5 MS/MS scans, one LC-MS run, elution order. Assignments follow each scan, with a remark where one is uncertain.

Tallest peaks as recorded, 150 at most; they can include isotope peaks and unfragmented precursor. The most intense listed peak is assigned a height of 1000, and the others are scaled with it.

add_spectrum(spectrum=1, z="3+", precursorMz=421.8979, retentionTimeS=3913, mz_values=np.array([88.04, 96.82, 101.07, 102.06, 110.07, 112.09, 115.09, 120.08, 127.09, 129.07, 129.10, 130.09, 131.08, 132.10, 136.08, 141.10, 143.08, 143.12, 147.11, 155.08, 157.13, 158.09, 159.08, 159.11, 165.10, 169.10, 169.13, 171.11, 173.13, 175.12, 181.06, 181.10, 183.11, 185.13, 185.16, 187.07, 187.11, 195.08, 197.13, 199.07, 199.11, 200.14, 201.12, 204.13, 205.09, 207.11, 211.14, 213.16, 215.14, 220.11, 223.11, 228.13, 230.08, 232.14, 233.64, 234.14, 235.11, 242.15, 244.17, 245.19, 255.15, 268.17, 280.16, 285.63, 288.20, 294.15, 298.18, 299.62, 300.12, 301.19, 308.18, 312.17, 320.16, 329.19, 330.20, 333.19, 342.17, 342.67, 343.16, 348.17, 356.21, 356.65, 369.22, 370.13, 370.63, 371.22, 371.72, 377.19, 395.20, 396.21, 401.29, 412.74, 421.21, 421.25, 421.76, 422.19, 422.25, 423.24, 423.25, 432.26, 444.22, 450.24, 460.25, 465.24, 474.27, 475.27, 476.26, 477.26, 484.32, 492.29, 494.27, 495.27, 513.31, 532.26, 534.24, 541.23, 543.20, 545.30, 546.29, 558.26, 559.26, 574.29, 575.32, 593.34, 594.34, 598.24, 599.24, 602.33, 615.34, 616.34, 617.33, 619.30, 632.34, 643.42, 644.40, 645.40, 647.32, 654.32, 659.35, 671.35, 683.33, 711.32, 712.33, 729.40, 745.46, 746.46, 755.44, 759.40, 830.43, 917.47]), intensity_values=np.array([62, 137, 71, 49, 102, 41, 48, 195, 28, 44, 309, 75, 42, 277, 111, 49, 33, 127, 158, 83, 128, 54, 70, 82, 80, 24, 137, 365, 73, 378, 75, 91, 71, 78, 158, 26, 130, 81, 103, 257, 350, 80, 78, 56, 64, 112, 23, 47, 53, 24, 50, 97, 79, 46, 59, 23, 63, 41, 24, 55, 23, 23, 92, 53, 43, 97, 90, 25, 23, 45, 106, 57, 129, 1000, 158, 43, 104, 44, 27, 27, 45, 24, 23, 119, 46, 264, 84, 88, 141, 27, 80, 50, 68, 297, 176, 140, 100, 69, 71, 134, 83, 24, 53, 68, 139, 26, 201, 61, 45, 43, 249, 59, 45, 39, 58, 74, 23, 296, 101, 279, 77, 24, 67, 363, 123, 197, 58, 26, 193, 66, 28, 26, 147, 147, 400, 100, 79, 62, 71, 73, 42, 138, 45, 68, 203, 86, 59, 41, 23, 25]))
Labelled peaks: [(329.19, "y3+"), (175.12, "y1+"), (593.34, "b5+"), (129.10, "a1+"), (558.26, "y5+"), (494.27, "b4+"), (476.26, "b4-H2O+"), (330.20, "y3+ M+1"), (632.34, "p++"), (395.20, "b3+"), (594.34, "b5+ M+1"), (110.07, "immonium H"), (294.15, "b2+"), (377.19, "b3-H2O+"), (444.22, "y4+"), (165.10, "y3++"), (559.26, "y5+ M+1"), (541.23, "y5-NH3+"), (671.35, "y6+"), (575.32, "b5-H2O+"), (654.32, "y6-NH3+"), (88.04, "immonium D"), (477.26, "b4-H2O+ M+1"), (495.27, "b4+ M+1"), (312.17, "y3-NH3+"), (158.09, "y1-NH3+"), (232.14, "y2+"), (112.09, "immonium R-NH3"), (343.16, "int IND"), (396.21, "b3+ M+1")]
Proposed sequence: [+57.0215]-VHTVVINDPGR
Reliability: 0.70
Competing matches: VH[+57.0215]TVVINDPGR, probability 0.05; none of these, probability 0.25
The fragments leave the site open.
Precursor neutral mass: 1262.672 Da

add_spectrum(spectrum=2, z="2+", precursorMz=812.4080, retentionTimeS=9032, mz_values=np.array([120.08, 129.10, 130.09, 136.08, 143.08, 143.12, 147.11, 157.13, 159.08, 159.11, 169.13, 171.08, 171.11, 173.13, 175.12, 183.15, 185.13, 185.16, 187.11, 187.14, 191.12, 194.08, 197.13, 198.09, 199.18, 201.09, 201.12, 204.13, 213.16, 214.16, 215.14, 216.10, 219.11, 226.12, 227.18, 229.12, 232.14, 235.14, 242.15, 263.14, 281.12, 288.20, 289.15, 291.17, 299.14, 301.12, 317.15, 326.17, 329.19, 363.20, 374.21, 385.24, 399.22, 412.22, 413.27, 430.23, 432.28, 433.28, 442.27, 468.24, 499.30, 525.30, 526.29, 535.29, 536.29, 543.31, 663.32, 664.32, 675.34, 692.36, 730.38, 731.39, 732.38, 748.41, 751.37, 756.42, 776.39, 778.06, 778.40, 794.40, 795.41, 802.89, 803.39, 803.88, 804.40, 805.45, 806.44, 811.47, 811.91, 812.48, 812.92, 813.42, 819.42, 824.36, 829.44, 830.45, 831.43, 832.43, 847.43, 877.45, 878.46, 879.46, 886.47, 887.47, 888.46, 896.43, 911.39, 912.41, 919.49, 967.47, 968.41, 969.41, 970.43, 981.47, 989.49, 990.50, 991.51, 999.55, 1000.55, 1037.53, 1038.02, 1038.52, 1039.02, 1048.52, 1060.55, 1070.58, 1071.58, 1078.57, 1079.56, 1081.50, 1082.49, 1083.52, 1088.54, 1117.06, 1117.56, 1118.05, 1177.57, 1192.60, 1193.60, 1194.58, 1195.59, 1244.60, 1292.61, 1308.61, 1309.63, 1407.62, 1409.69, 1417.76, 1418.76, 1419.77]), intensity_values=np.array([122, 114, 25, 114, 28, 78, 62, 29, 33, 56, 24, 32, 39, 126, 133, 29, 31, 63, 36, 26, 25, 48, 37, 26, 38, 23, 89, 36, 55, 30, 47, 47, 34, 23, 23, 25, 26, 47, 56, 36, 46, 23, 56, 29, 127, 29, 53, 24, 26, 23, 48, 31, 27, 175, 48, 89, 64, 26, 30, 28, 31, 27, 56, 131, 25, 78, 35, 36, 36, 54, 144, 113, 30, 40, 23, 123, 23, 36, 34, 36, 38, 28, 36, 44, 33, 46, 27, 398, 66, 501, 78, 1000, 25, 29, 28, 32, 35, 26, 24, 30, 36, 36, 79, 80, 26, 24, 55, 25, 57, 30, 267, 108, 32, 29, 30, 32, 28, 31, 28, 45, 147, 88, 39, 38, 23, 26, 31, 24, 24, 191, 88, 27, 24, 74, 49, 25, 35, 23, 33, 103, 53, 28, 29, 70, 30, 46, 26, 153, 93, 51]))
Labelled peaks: [(968.41, "y9+"), (1081.50, "y10+"), (412.22, "b4-H2O+"), (535.29, "y5+"), (299.14, "b3-H2O+"), (120.08, "immonium F"), (129.10, "y1-H2O+"), (969.41, "y9+ M+1"), (1194.58, "y11+"), (430.23, "b4+"), (543.31, "b5+"), (147.11, "y1+"), (911.39, "y8+"), (1195.59, "y11+ M+1"), (317.15, "b3+"), (216.10, "b2+"), (187.11, "y2-NH3+"), (204.13, "y2+"), (824.36, "y7+"), (291.17, "y3+"), (525.30, "b5-H2O+"), (198.09, "b2-H2O+"), (130.09, "y1-NH3+"), (536.29, "y5+ M+1")]
Proposed sequence: [+57.0215]-GTTLLIGSC[+57.0215]EPFSGK
Reliability: 0.50
Competing matches: none of these, probability 0.50
Precursor neutral mass: 1622.801 Da

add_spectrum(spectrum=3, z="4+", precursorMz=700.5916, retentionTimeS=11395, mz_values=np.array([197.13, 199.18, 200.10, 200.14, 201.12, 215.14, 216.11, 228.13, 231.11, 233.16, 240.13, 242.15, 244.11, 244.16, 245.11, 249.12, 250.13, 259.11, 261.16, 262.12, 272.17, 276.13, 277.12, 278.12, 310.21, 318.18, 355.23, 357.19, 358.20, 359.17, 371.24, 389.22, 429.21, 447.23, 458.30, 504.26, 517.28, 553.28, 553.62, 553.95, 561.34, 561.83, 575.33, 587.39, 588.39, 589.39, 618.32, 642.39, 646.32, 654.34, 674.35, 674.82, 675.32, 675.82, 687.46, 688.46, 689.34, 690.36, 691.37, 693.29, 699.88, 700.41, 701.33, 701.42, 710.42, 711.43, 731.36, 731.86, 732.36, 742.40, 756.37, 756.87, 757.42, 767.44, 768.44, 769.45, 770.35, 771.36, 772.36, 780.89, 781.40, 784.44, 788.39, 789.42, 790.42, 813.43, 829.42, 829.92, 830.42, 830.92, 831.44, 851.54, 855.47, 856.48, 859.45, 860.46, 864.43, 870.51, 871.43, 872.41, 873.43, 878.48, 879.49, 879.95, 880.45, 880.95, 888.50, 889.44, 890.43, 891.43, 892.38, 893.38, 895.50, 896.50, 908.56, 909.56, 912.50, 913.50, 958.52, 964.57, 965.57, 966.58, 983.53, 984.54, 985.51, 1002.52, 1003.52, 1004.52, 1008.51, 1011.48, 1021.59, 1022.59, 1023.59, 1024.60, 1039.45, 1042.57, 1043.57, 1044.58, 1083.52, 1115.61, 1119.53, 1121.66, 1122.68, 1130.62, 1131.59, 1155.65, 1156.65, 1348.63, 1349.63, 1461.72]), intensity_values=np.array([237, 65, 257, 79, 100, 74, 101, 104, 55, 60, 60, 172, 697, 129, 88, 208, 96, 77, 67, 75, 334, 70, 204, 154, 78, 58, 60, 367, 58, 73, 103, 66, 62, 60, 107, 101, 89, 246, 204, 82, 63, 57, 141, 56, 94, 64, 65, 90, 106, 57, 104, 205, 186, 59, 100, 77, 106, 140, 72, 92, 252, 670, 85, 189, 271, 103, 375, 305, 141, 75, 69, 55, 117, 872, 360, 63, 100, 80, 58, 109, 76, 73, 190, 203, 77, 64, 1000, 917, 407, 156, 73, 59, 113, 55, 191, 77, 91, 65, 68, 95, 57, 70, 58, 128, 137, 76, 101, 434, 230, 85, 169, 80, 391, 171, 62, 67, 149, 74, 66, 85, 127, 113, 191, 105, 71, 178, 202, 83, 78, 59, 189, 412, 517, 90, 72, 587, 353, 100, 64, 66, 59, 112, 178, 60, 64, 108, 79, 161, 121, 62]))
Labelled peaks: [(829.42, "y14++"), (829.92, "y14++ M+1"), (830.42, "y14++ M+2"), (731.36, "y12++"), (731.86, "y12++ M+1"), (200.10, "b2+"), (553.28, "y14+++"), (674.82, "y11++"), (553.62, "y14+++ M+1"), (789.42, "y6+"), (1003.52, "y8+"), (675.32, "y11++ M+1"), (892.38, "b8+"), (1348.63, "y11+"), (830.92, "y14++ M+3"), (732.36, "y12++ M+2"), (575.33, "y4+"), (690.36, "y5+"), (880.45, "y15++ M+1"), (879.95, "y15++"), (1349.63, "y11+ M+1"), (780.89, "y13++"), (646.32, "b6+"), (888.50, "y7+"), (517.28, "b5+"), (1004.52, "y8+ M+1"), (553.95, "y14+++ M+2"), (893.38, "b8+ M+1"), (310.21, "int PVI"), (790.42, "y6+ M+1"), (880.95, "y15++ M+2"), (781.40, "y13++ M+1"), (1039.45, "b9+"), (985.51, "y8-H2O+"), (871.43, "y15-NH3++"), (1131.59, "y9+"), (1461.72, "y12+"), (447.23, "int FGIE"), (675.82, "y11++ M+2"), (318.18, "int FGI")]
Proposed sequence: AQFGIEMDFTPVIGC[+57.0215]QDVVDYHKK isolated at M+2
Reliability: 0.99
Precursor neutral mass: 2798.337 Da (M+2 peak)

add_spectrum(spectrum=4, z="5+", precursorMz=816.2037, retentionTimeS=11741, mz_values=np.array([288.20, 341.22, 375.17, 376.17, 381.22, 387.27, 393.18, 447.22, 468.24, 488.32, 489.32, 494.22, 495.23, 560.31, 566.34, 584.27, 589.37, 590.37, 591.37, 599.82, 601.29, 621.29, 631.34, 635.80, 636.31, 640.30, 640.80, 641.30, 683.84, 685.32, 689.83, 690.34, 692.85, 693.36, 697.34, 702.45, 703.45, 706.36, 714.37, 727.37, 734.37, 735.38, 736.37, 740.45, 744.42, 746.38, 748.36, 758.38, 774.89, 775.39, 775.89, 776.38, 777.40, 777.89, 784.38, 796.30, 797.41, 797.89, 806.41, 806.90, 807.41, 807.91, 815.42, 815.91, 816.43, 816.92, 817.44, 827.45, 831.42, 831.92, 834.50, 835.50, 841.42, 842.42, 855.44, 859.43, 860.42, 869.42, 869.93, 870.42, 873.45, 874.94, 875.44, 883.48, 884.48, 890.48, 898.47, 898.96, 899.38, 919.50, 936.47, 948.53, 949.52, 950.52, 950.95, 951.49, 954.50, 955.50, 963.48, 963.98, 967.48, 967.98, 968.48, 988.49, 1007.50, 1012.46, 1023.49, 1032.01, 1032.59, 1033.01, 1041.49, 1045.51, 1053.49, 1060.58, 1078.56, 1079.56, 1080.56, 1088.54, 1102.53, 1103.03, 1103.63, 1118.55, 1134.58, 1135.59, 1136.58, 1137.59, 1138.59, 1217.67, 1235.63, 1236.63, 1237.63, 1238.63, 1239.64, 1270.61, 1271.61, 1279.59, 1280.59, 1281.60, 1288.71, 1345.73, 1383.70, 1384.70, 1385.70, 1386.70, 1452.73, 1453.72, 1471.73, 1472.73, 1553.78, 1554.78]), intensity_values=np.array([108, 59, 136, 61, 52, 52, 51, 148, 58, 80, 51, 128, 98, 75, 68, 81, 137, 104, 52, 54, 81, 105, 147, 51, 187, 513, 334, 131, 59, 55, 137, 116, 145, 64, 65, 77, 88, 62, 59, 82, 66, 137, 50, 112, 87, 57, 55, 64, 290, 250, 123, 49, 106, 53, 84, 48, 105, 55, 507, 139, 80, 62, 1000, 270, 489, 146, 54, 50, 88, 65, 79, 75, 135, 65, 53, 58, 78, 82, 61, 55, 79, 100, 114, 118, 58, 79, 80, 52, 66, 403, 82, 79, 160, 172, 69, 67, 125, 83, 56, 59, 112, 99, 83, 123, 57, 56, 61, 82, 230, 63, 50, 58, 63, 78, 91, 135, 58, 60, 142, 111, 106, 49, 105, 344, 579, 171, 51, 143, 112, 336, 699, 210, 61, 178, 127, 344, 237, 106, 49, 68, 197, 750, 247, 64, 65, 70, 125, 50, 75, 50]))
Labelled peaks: [(640.30, "y12++"), (1279.59, "y12+"), (640.80, "y12++ M+1"), (774.89, "y15++"), (775.39, "y15++ M+1"), (1280.59, "y12+ M+1"), (636.31, "b12++ M+1"), (1270.61, "b12+"), (689.83, "y13++"), (735.38, "y7-NH3+"), (841.42, "b7+"), (641.30, "y12++ M+2"), (1271.61, "b12+ M+1"), (954.50, "b8+"), (775.89, "y15++ M+2"), (690.34, "y13++ M+1"), (875.44, "y17++ M+1"), (967.48, "y19++"), (1281.60, "y12+ M+2"), (874.94, "y17++"), (967.98, "y19++ M+1"), (831.42, "y16++"), (968.48, "y19++ M+2"), (955.50, "b8+ M+1"), (1032.01, "y20++"), (869.42, "b16++"), (860.42, "b16-H2O++"), (950.95, "b17++"), (566.34, "y5+"), (842.42, "b7+ M+1"), (831.92, "y16++ M+1"), (1053.49, "y10+"), (869.93, "b16++ M+1"), (1023.49, "y20-NH3++"), (1088.54, "y21++"), (468.24, "int PQLE"), (746.38, "y14++"), (1007.50, "b18++"), (748.36, "b14++"), (870.42, "b16++ M+2"), (381.22, "y3+"), (635.80, "b12++"), (1041.49, "y30+++"), (776.38, "y15++ M+3")]
Proposed sequence: VQHITFDLSGGDPQLEYIEGQSIGIVPEGEDAN[+0.9840]GKPHK isolated at M+1
Reliability: 0.70
Competing matches: none of these, probability 0.30
Precursor neutral mass: 4075.982 Da (M+1 peak)

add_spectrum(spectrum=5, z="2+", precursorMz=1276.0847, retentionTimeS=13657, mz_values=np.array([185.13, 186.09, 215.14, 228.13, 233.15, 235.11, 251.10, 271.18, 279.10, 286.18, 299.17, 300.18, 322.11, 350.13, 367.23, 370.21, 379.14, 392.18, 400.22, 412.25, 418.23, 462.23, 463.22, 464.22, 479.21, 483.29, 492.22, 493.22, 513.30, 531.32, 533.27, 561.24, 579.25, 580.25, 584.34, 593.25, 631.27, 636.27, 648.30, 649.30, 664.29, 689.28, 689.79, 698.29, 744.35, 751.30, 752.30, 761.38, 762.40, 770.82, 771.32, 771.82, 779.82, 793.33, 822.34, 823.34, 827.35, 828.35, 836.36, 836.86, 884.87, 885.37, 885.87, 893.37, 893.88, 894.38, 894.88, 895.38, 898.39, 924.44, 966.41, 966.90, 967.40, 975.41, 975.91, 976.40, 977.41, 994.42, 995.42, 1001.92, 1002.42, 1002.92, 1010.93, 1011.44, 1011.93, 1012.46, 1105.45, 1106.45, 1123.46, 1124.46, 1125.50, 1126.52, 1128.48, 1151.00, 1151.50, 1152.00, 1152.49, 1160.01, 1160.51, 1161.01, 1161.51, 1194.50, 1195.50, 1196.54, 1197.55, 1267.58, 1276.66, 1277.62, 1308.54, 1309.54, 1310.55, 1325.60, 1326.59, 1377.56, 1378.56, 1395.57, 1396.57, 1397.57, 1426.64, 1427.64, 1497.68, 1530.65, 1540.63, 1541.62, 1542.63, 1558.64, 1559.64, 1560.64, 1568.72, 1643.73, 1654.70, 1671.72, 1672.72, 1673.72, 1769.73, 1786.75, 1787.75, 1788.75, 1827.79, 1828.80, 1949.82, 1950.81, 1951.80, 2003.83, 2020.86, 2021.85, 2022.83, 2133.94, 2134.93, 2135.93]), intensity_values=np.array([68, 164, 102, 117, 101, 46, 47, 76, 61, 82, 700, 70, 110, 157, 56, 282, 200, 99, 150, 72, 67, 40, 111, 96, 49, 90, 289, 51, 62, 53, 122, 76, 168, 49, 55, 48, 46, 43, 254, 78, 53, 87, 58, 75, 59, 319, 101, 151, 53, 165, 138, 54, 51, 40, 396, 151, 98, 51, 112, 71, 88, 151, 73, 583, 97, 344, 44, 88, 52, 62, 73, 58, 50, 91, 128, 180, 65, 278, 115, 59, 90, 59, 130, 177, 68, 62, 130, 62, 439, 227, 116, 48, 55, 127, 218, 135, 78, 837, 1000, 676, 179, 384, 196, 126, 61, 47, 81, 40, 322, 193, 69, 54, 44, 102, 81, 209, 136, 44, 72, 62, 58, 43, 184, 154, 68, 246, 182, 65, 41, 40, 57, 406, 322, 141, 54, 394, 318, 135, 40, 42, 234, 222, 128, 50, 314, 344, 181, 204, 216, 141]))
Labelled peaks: [(1160.51, "b23++ M+1"), (1160.01, "b23++"), (299.17, "int AIN"), (1161.01, "b23++ M+2"), (893.37, "b10+"), (1123.46, "b12+"), (1671.72, "b17+"), (822.34, "b9+"), (1786.75, "b18+"), (1194.50, "b13+"), (894.38, "b10+ M+1"), (1308.54, "b14+"), (1672.72, "b17+ M+1"), (751.30, "b8+"), (1787.75, "b18+ M+1"), (2020.86, "b20+"), (492.22, "b5+"), (370.21, "int AINA"), (994.42, "b11+"), (1558.64, "b16+"), (1949.82, "b19+"), (1124.46, "b12+ M+1"), (1950.81, "b19+ M+1"), (1151.50, "b23-NH3++"), (2134.93, "b21+ M+1"), (1395.57, "b15+"), (2133.94, "b21+"), (379.14, "b4+"), (1195.50, "b13+ M+1"), (1309.54, "b14+ M+1"), (1540.63, "b16-H2O+"), (1559.64, "b16+ M+1"), (976.40, "b11-H2O+"), (1161.51, "b23++ M+3"), (579.25, "b6+"), (770.82, "b16-H2O++"), (186.09, "int AN"), (350.13, "int DYA"), (1541.62, "b16-H2O+ M+1"), (823.34, "b9+ M+1"), (885.37, "b18-NH3++"), (400.22, "y4-H2O+"), (2135.93, "b21+ M+2"), (1673.72, "b17+ M+2"), (771.32, "b16-H2O++ M+1"), (1396.57, "b15+ M+1"), (1788.75, "b18+ M+2"), (1152.00, "b23-NH3++ M+1"), (1010.93, "b20++"), (1105.45, "b12-H2O+"), (1951.80, "b19+ M+2"), (975.91, "b19++ M+1"), (1151.00, "b23-H2O++"), (228.13, "int IN"), (995.42, "b11+ M+1"), (836.36, "b17++"), (463.22, "int IDYA"), (322.11, "b3+"), (1377.56, "b15-H2O+"), (215.14, "y2-H2O+"), (752.30, "b8+ M+1"), (233.15, "y2+"), (392.18, "int YID"), (827.35, "b17-H2O++"), (464.22, "a5+"), (975.41, "b19++"), (1002.42, "b20-NH3++"), (884.87, "b18-H2O++"), (895.38, "b10+ M+2"), (689.28, "b15-H2O++"), (286.18, "y3-H2O+"), (1378.56, "b15-H2O+ M+1"), (561.24, "b6-H2O+"), (698.29, "b15++"), (885.87, "b18-NH3++ M+1"), (966.41, "b19-H2O++"), (412.25, "int INAL"), (836.86, "b17++ M+1"), (300.18, "int AIN M+1"), (1310.55, "b14+ M+2"), (185.13, "int AI"), (1542.63, "b16-H2O+ M+2"), (418.23, "y4+"), (1560.64, "b16+ M+2"), (977.41, "b11-H2O+ M+1"), (1106.45, "b12-H2O+ M+1"), (513.30, "y5-H2O+"), (279.10, "int DY"), (1002.92, "b20-NH3++ M+1"), (1001.92, "b20-H2O++"), (689.79, "b15-H2O++ M+1"), (966.90, "b19-H2O++ M+1"), (1654.70, "b17-NH3+"), (584.34, "y6-H2O+"), (771.82, "b16-H2O++ M+2"), (1769.73, "b18-NH3+"), (531.32, "y5+"), (779.82, "b16++"), (493.22, "b5+ M+1"), (967.40, "b19-H2O++ M+2"), (2003.83, "b20-NH3+"), (580.25, "b6+ M+1"), (479.21, "int SYID"), (251.10, "int SY"), (235.11, "int YA"), (1397.57, "b15+ M+2"), (636.27, "b7+"), (1530.65, "a16+"), (1643.73, "a17+"), (462.23, "int YAIN")]
Proposed sequence: SN[-17.0265]HGLSGDAATEANSYIDYAINALT
Reliability: 0.70
Competing matches: none of these, probability 0.30
Precursor neutral mass: 2550.155 Da

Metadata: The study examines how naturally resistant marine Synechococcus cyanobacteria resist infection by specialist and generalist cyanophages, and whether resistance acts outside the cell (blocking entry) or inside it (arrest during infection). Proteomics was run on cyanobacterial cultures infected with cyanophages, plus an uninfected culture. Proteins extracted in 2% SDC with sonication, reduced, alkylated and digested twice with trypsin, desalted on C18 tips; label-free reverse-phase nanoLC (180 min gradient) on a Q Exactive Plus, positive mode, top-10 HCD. The sample: organism: Synechococcus; treatment: cyanophage infection. The protease used was trypsin. The method of fragmentation was HCD.